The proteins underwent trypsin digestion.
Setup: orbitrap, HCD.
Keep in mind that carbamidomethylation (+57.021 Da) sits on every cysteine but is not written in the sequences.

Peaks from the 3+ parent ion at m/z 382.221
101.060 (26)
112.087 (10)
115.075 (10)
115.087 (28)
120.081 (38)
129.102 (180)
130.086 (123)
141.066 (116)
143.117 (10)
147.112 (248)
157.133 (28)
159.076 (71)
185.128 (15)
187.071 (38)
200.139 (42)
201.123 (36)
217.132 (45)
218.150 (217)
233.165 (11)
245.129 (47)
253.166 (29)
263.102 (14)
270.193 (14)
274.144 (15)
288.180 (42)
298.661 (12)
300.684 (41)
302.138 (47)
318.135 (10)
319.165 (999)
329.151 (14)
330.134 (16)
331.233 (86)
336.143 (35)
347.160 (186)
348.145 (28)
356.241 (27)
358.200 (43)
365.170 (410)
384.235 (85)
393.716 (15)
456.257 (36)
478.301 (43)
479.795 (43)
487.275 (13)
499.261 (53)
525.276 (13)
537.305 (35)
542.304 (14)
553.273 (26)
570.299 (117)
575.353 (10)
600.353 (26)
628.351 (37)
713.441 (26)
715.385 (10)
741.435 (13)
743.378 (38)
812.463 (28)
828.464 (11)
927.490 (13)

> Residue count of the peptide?
Residue count: 10.

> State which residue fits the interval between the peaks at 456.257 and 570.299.
The distance between the peaks is 114.042, which fits the residue mass of asparagine (N), 114.043.

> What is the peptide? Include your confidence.
ADIRNPFIAK 0.99

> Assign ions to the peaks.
{"y1": 147.112, "y2": 218.150, "y1-H2O": 129.102, "y1-NH3": 130.086, "b5": 570.299, "y3": 331.233, "internal IRN": 384.235, "a2": 159.076, "internal DIRN": 499.261, "y8²⁺": 479.795, "y4": 478.301, "y2-H2O": 200.139, "y5²⁺": 288.180, "imm. F": 120.081, "b2": 187.071, "y2-NH3": 201.123, "b4": 456.257, "y9²⁺": 537.305, "b5-NH3": 553.273, "a5": 542.304, "y7-NH3": 828.464, "imm. R-NH3": 112.087, "y5": 575.353}

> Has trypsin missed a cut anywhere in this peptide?
Missed cleavage count: 1; located after R4.